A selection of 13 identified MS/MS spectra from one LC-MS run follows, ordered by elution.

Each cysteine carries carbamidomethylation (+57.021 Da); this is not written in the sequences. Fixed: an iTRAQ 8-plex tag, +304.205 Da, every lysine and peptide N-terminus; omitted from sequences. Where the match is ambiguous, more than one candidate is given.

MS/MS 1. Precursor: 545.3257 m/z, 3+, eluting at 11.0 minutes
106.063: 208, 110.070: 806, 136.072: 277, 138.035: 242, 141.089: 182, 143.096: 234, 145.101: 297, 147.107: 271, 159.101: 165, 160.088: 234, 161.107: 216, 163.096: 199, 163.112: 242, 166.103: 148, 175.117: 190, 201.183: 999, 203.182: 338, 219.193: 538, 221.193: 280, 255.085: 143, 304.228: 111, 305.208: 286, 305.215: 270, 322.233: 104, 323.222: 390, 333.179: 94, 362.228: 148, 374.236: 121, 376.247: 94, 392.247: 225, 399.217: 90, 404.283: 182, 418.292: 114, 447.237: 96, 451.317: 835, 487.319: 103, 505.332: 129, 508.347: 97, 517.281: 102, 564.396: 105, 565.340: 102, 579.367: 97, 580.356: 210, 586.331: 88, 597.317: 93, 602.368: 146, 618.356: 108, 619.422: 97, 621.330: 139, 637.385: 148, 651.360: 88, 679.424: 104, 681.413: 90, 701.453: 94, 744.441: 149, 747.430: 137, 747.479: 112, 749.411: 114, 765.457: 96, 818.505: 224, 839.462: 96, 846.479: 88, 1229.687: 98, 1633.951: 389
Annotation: imm H = 110.07 | cleaved tag = 305.22 | b1 = 392.25 | y1 = 451.32 | b2-H2O = 487.32 | b2 = 505.33 | y7++ = 565.34 | y2 = 580.36 | y3 = 679.42 | b5 = 818.51
Top candidate: SLIEAHVEK
Posterior probability: 99%

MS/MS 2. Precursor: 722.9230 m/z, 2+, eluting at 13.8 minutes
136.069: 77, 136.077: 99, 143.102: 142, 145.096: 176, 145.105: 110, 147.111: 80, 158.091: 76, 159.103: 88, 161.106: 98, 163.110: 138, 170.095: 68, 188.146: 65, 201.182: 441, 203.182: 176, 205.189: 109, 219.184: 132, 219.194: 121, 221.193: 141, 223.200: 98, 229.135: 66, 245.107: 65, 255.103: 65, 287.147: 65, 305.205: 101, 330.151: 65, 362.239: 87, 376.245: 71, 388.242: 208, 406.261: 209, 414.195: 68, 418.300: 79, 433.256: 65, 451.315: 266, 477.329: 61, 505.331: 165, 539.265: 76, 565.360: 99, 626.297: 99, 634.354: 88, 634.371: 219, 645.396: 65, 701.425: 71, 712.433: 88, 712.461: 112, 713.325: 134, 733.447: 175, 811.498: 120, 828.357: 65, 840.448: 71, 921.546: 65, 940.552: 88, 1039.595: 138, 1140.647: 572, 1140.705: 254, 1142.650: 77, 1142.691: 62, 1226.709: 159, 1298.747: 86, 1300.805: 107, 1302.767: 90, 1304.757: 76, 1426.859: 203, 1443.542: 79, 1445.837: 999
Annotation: b1 = 406.26 | y1 = 451.32 | a2 = 477.33 | b2 = 505.33 | y2 = 565.36 | b3 = 634.37 | y3 = 712.43 | b4 = 733.45 | y4 = 811.50 | y5 = 940.55 | y6 = 1039.60
Top candidate: TVEVFNK
Posterior probability: 99%

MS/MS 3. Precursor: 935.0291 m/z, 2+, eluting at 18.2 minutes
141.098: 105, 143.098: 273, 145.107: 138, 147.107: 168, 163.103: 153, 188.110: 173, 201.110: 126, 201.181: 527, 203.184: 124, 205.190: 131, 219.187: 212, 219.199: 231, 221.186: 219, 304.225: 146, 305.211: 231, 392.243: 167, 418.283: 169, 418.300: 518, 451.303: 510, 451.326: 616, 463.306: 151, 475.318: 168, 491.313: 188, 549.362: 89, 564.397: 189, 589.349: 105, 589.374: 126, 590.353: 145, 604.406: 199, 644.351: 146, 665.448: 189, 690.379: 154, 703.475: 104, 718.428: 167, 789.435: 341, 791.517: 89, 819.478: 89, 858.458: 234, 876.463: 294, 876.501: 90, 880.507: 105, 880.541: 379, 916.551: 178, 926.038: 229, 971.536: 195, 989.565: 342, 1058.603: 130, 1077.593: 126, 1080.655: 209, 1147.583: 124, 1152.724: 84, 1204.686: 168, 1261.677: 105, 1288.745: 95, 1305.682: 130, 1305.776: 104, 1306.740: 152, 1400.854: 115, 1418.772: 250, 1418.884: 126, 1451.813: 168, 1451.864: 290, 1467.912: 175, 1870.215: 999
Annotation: cleaved tag = 305.21 | b1 = 418.30 | y1 = 451.33 | b2 = 475.32 | y2 = 564.40 | y3 = 665.45 | b5 = 789.44 | b6-H2O = 858.46 | b6 = 876.46 | y5 = 880.54 | precursor-H2O++ = 926.04 | b7-H2O = 971.54 | b7 = 989.57 | y7 = 1080.66 | b10 = 1305.68 | b11 = 1418.77 | y11 = 1451.81
Top candidate: LGNEASISQTIK
Posterior probability: 99%

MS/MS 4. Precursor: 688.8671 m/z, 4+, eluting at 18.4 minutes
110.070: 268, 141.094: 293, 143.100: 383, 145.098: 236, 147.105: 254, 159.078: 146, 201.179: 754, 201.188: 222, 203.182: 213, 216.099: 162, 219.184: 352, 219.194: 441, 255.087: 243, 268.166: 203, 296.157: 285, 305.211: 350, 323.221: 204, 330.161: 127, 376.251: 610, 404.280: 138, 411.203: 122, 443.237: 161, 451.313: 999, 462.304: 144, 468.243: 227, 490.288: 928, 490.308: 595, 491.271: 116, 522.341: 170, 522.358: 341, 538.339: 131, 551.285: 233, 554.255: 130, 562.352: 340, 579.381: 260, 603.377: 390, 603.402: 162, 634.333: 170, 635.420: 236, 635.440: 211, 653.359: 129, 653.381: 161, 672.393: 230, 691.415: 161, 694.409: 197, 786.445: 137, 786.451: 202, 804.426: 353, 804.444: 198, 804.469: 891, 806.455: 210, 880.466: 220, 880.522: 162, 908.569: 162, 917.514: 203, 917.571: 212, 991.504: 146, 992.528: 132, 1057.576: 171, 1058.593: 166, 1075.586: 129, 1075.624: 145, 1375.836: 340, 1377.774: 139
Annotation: cleaved tag = 305.21 | b1 = 376.25 | y1 = 451.31 | a2 = 462.30 | b2 = 490.29 | y2-NH3 = 562.35 | y2 = 579.38 | b3 = 603.38 | b4-H2O = 672.39 | y3 = 694.41 | b5-H2O = 786.45 | b5 = 804.44 | y5 = 880.47 | y6-NH3 = 991.50 | b8-H2O = 1057.58 | b8-NH3 = 1058.59 | b8 = 1075.59
Top candidate: ANISNLTGVQGATNVQGEDQK
Posterior probability: 90%

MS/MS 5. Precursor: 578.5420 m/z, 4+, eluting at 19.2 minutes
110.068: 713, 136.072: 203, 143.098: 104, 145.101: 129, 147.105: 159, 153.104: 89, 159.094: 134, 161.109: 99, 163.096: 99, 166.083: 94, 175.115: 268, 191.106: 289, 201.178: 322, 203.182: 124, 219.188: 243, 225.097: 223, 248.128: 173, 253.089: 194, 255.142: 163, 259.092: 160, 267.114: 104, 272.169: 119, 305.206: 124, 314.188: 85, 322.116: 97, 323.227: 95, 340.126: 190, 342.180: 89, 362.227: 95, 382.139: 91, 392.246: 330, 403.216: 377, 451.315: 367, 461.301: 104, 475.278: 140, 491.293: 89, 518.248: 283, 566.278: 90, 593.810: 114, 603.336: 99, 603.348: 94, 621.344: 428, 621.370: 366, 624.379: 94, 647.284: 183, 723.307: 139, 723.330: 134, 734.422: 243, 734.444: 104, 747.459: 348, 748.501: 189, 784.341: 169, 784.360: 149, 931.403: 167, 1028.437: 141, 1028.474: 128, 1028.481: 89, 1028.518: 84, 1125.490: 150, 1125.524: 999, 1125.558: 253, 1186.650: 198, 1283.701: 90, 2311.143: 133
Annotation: y2-NH3 = 255.14 | y2 = 272.17 | int SHD-H2O = 322.12 | int SHD = 340.13 | int HED = 382.14 | b1 = 392.25 | y3 = 403.22 | b2-H2O = 475.28 | y4 = 518.25 | b3-H2O = 603.34 | b3 = 621.34 | y5 = 647.28 | b4 = 734.44 | y6 = 784.34 | y7 = 931.40 | y8 = 1028.47 | y9 = 1125.52 | b8 = 1186.65 | b9 = 1283.70
Top candidate: STQLLSHDPPFHEDMPR
Posterior probability: 99%

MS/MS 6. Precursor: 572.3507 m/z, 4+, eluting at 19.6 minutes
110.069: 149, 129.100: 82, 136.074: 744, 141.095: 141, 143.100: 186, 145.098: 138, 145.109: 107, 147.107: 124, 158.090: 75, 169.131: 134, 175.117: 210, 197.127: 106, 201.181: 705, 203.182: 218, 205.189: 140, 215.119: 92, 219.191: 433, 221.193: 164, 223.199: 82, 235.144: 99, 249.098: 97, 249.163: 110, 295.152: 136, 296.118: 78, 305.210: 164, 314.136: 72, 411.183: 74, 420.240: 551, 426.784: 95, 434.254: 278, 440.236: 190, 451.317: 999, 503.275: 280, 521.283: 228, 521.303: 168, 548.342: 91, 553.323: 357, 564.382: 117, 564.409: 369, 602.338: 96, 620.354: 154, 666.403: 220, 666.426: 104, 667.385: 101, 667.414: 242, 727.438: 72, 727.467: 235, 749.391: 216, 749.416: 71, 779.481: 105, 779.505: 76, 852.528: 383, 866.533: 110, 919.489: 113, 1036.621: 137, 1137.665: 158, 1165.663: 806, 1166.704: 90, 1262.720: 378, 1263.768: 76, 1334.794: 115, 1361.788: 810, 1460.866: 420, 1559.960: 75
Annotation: imm Y = 136.07 | int PV = 197.13 | int PSE = 314.14 | b1 = 420.24 | y1 = 451.32 | y2 = 564.41 | y3 = 727.47 | b2 = 852.53 | b4 = 1036.62 | a5 = 1137.67 | b5 = 1165.66 | b6 = 1262.72 | b7 = 1361.79 | b8 = 1460.87
Top candidate: DKPSEPVVVYLK
Posterior probability: 99%
Another precursor seems to contribute: ESVETSLLLQHR/3 at m/z 572.66, with y1 = 175.12 | y3 = 440.24 | b2 = 521.28 | y4 = 553.32 | b3 = 620.35 | y5 = 666.40

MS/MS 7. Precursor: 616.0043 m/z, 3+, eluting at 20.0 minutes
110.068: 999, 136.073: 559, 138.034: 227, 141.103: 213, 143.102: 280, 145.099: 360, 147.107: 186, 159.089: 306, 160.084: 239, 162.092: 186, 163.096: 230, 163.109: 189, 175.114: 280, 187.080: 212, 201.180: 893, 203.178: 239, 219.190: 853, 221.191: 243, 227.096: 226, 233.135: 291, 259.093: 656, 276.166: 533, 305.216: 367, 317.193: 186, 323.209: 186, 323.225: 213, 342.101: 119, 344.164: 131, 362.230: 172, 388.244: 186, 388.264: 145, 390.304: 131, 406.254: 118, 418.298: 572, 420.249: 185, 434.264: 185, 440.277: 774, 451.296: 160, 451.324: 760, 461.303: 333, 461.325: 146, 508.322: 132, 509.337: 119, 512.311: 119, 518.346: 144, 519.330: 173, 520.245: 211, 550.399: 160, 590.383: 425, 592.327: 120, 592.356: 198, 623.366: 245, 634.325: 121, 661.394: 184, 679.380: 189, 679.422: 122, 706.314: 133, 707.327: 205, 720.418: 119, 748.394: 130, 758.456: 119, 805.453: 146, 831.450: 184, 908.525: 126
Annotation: b1 = 362.23 | y1 = 451.32 | b2 = 461.30 | b4 = 679.38 | y3 = 679.42 | y5 = 908.53
Top candidate: GVMSCVTQEVK
Posterior probability: 90%

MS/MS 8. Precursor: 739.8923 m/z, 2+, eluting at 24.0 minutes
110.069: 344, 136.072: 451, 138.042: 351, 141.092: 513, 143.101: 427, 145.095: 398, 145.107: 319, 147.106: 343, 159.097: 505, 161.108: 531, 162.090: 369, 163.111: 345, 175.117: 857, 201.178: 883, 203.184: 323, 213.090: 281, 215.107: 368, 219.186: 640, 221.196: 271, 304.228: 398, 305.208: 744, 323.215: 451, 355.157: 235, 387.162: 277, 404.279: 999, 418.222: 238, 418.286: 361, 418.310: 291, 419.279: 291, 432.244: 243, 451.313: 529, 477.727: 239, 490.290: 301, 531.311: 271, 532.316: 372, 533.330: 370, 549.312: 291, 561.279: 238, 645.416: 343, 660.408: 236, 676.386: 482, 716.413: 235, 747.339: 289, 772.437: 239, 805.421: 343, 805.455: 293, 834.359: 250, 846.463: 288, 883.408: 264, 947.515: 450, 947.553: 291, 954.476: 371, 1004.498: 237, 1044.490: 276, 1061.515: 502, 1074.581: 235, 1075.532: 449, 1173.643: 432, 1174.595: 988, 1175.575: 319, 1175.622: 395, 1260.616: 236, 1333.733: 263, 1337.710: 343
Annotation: y1 = 175.12 | y4 = 561.28 | b3 = 645.42 | y6 = 747.34 | b5-NH3 = 772.44 | y7 = 834.36 | y9-NH3 = 1044.49 | y9 = 1061.52
Top candidate: LNISGEEAWR
Posterior probability: 90%

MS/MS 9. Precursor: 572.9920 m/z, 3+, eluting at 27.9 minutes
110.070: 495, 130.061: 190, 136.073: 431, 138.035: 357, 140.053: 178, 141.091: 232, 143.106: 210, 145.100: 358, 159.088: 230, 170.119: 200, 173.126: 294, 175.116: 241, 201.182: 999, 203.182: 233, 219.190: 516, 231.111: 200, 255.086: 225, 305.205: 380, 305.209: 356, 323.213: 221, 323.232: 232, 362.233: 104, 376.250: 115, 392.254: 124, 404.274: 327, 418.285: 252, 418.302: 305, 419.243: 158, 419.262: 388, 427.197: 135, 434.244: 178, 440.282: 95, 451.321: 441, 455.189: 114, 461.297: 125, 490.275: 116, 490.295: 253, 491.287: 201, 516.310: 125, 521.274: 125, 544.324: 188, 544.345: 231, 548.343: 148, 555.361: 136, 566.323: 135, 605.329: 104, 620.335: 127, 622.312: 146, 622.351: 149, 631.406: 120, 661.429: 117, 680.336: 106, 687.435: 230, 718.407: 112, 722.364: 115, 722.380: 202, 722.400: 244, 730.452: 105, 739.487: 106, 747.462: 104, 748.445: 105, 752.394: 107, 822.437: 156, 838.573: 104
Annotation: y1 = 175.12 | b1 = 404.27 | y4 = 434.24 | b2 = 461.30 | y5 = 521.27 | b3 = 548.34 | y6 = 622.31 | b4 = 661.43 | b5-H2O = 730.45 | b5 = 748.45 | y8 = 822.44
Top candidate: VGSLSFTVTSATSR
Posterior probability: 90%

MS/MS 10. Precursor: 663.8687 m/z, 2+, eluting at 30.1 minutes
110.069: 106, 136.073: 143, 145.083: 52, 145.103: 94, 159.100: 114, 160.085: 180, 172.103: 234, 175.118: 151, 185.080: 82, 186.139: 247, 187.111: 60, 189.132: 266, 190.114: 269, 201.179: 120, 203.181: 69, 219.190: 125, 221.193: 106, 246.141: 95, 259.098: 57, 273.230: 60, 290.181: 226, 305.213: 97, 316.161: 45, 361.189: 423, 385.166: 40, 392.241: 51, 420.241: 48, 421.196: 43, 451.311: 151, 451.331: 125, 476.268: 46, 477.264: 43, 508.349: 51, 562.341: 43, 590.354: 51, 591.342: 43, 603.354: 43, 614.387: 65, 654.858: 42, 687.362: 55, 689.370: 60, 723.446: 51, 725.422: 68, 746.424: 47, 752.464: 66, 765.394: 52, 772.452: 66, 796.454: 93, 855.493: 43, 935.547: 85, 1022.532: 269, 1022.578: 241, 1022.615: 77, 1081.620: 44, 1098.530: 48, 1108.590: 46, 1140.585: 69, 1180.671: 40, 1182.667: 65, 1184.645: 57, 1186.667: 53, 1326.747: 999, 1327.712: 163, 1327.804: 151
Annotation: imm Y = 136.07 | y1 = 175.12 | cleaved tag = 305.21 | b1 = 392.24 | b3 = 562.34 | precursor-H2O++ = 654.86 | b4 = 725.42 | y6 = 765.39 | b5 = 796.45 | precursor = 1326.75
Top candidate: SGLYAWVAR
Posterior probability: 90%

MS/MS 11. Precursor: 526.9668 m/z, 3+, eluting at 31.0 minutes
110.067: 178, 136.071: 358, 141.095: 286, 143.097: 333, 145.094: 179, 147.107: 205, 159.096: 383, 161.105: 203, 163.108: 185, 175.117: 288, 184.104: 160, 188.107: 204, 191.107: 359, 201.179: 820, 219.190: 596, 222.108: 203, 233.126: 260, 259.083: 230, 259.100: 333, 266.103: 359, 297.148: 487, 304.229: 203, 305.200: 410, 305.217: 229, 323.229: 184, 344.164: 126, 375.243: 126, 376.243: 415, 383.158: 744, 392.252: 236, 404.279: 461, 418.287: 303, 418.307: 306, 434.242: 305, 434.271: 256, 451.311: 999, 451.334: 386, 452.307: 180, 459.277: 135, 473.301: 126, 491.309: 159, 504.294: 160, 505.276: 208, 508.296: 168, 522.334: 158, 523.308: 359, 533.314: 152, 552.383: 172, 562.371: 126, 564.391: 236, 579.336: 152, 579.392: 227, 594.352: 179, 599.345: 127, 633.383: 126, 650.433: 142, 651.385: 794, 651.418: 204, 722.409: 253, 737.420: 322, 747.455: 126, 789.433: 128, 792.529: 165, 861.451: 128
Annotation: b1 = 376.24 | y1 = 451.31 | b2 = 523.31 | b3 = 594.35 | b4 = 722.41
Top candidate: AFAQMFQK
Posterior probability: 90%

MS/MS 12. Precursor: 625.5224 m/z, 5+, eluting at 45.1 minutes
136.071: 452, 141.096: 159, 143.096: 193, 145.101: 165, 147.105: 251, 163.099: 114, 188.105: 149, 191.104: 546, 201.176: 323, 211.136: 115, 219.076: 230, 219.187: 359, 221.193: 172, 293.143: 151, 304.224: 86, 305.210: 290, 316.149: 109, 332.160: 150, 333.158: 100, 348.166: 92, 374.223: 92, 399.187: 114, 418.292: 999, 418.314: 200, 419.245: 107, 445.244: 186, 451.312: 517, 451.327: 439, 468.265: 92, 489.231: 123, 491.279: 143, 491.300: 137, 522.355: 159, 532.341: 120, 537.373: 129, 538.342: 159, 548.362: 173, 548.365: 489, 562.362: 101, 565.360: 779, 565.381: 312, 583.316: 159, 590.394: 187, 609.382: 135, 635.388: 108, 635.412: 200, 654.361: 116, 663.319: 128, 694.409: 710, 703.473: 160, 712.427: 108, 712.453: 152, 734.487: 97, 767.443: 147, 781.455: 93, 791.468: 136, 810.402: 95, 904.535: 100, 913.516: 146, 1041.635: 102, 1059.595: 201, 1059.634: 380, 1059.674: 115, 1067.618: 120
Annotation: cleaved tag = 305.21 | int SVE = 316.15 | b1 = 418.29 | y1 = 451.31 | int PIYD = 489.23 | a2 = 537.37 | y2 = 548.37 | b2 = 565.36 | y3 = 635.41 | b3 = 694.41 | b4 = 791.47 | b5 = 904.54 | b6 = 1067.62
Top candidate: LFEPIYDQTDGGDGYVSVEVSPK
Posterior probability: 90%

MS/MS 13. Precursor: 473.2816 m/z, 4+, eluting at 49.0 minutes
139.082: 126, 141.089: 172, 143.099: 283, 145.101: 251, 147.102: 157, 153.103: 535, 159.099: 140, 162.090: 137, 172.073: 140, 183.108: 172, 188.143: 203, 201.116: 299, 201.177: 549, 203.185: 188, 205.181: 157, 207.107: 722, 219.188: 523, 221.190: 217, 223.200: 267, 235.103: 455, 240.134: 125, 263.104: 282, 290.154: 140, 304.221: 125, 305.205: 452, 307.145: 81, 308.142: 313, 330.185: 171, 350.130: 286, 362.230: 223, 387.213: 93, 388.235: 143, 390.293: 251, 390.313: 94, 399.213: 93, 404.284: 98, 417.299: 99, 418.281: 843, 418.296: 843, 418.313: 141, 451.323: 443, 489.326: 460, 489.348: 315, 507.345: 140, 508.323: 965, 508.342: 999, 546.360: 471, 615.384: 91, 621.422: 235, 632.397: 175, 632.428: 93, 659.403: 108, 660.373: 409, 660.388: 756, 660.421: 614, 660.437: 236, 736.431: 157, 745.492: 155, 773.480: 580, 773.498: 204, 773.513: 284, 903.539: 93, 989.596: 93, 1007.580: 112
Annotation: b1 = 418.30 | y1 = 451.32 | b2 = 489.33 | y2 = 508.34 | b3 = 546.36 | y3 = 621.42 | b4 = 660.39 | b5 = 773.48 | b6-NH3 = 903.54 | b7 = 1007.58
Top candidate: LAGNLFSFDIGK
Posterior probability: 99%

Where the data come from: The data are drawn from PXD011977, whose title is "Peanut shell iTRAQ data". The specimen is from Arachis hypogaea. Experimental condition: run type: fraction series; material: shell; extract: high-pH reversed-phase peptide fraction; itraq channels: mixed treatment conditions. Enzyme used for proteolysis: trypsin. Analysis was carried out on TripleTOF 5600.